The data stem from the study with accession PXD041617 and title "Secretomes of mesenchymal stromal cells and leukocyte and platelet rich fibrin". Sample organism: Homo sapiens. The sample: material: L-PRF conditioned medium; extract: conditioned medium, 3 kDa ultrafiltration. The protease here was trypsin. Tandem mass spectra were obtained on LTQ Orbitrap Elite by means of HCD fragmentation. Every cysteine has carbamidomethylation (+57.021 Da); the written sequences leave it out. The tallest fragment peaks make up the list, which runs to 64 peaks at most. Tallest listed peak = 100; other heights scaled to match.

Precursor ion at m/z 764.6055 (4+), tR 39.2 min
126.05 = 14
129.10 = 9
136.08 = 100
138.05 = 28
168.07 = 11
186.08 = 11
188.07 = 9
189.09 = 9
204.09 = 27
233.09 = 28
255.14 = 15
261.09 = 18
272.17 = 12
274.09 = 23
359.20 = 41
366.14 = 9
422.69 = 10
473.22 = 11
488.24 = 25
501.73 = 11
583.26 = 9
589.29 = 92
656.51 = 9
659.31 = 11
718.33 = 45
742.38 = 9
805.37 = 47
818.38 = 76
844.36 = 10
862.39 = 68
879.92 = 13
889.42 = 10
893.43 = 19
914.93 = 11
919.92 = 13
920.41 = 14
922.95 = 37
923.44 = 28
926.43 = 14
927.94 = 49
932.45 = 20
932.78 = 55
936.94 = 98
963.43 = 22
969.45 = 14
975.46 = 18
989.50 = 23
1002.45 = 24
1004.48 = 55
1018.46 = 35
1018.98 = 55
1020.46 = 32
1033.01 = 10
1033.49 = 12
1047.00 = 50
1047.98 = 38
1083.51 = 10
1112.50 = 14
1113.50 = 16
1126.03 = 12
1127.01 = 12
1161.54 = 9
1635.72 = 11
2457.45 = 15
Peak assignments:
136.08 imm(Y)
936.94 b18 2+
589.29 y5
862.39 y8
1047.00 b20 2+
927.94 b18-H2O 2+
805.37 y7
718.33 y6
359.20 y3
1018.46 b19 2+
1020.46 y10
233.09 a2
488.24 y4
1002.45 y10-H2O
963.43 y9
932.45 y27 3+
893.43 b17 2+
975.46 y28 3+
261.09 b2
1113.50 b10
255.14 y2-NH3
272.17 y2
1126.03 b22 2+
473.22 y9-H2O 2+
501.73 y10-H2O 2+
659.31 b5
844.36 y8-H2O
422.69 y8-H2O 2+
189.09 internal ST
583.26 y11-H2O 2+
742.38 b13 2+
Best match: MELERPGGNEITRGGSTSYGTGSETESPR
Probability: 99%
Modifications: none; Mass error: -0.6 ppm; Explained intensity: 58%; Protein: Fibrinogen alpha chain (FGA, P02671); Location: 259-287; Protein's organism: Homo sapiens; Stretches of unproven order: L3-R5, P6-E10, I11-R13, G14-T17, P28-R29